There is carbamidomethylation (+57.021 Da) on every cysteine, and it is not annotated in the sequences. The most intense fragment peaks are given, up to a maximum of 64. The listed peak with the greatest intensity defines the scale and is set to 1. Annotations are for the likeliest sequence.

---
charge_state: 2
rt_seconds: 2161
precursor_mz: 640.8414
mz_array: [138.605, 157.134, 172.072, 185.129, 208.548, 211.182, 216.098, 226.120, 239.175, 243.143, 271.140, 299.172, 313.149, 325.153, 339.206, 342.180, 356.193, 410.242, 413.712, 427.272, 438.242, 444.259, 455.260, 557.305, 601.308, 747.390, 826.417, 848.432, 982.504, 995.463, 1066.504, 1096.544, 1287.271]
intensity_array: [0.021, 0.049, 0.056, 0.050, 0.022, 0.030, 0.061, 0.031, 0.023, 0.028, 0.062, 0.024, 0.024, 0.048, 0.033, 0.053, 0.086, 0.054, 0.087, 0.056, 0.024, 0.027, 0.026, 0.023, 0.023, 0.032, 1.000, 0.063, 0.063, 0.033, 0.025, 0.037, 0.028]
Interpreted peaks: a2 at 157.134; int. NG at 172.072; b2 at 185.129; int. QS at 216.098; int. PQ at 226.120; int. NGV at 271.140; b3 at 299.172; b4 at 356.193; y8++ at 413.712; b5 at 455.260; y6 at 601.308; y8 at 826.417; b9-NH3 at 848.432; y10 at 982.504; y11 at 1096.544
Likeliest peptide: ALNGVPQGQSGPR - high
Modified residues: none; Chemical formula: C53H89N19O18; Calculated monoisotopic mass: 1279.6633 Da; Error: +3.9 ppm; Bond coverage: 5 of 12; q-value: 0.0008; Source protein: LolA-like domain-containing protein (RvY_04192-1, A0A1D1UXM3); Residues: 220-232; Neutral mass: 1279.668 Da; Residues whose order the peaks leave open: A1-L2, P6-Q7, G8-R13

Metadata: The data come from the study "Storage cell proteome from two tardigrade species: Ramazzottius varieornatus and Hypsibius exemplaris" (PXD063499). The study covers Ramazzottius varieornatus and Hypsibius exemplaris. Sample details: material: storage cells; treatment: starved 48 h. Protease for the digest: trypsin. Instrument: Orbitrap Exploris 480; fragmentation: HCD.